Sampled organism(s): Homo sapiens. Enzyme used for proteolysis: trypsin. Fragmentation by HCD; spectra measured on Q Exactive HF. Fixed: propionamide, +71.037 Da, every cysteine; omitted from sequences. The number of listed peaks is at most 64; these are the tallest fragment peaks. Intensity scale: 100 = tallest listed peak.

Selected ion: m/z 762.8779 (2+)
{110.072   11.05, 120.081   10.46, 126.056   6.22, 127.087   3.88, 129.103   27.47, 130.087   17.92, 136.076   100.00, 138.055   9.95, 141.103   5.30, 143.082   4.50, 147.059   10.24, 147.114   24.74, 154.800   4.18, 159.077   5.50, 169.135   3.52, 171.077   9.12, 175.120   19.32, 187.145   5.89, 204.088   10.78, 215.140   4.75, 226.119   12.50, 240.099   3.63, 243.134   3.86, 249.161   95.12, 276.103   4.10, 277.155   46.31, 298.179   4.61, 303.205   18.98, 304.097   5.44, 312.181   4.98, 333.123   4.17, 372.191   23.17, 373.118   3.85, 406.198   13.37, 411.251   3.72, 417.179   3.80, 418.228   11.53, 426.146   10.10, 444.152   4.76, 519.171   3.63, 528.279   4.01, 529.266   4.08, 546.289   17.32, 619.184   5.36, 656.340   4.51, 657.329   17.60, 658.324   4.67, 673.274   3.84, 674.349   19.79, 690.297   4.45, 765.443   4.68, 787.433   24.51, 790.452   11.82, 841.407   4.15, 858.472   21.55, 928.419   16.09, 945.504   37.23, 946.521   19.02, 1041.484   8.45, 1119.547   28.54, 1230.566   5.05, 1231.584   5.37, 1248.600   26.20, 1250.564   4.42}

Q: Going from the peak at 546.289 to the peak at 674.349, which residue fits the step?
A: The residue mass of glutamine (Q) is 128.059, which matches the gap of 128.060.

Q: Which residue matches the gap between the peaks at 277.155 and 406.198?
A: Delta = 129.043; match: glutamate (E) (residue mass 129.043).

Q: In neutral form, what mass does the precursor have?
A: With 1.00728 as the proton mass, (m/z − 1.00728) × 2 = 1523.741 Da.

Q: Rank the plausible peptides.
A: YLECSALQQDGVK (90%)

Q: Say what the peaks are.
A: 129.103 = y1-H2O | 130.087 = y1-NH3 | 136.076 = Y immonium | 147.114 = y1 | 159.077 = internal-SA | 215.140 = internal-LE-CO | 243.134 = internal-LE | 249.161 = a2 | 276.103 = internal-EC-CO | 277.155 = b2 | 303.205 = y3 | 304.097 = internal-EC | 333.123 = internal-CSA | 406.198 = b3 | 417.179 = internal-LEC | 418.228 = y4 | 528.279 = y5-H2O | 529.266 = y5-NH3 | 546.289 = y5 | 656.340 = y6-H2O | 657.329 = y6-NH3 | 674.349 = y6 | 787.433 = y7 | 858.472 = y8 | 945.504 = y9 | 1119.547 = y10 | 1248.600 = y11